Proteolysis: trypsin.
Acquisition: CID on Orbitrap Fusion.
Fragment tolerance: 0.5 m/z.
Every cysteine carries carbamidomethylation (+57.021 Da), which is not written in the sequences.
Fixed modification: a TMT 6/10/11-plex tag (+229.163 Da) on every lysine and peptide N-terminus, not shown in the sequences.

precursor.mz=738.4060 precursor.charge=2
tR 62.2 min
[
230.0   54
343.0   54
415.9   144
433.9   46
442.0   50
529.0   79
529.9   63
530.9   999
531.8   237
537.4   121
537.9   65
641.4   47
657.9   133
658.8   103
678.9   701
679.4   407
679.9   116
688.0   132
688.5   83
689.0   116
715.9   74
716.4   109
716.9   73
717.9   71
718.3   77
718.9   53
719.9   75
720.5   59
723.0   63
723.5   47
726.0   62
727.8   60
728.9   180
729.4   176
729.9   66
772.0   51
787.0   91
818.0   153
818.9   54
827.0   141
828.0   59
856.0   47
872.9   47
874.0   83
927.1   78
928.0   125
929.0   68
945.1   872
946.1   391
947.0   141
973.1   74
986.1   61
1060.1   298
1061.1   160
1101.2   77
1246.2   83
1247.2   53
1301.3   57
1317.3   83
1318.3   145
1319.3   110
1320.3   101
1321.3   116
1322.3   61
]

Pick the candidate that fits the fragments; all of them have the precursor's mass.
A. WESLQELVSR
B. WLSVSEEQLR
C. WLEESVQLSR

Candidate C, WLEESVQLSR. Matched b and y ions: 4 for A, 6 for B and 13 for C.

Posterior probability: 95%
Explained peaks: 415.9 = b1 | 529.0 = b2 | 530.9 = y9++ | 657.9 = b3 | 787.0 = b4 | 818.0 = y7 | 818.9 = y7 M+1 | 856.0 = b5-H2O | 874.0 = b5 | 973.1 = b6 | 1060.1 = y9 | 1061.1 = y9 M+1 | 1101.2 = b7 | 1301.3 = b9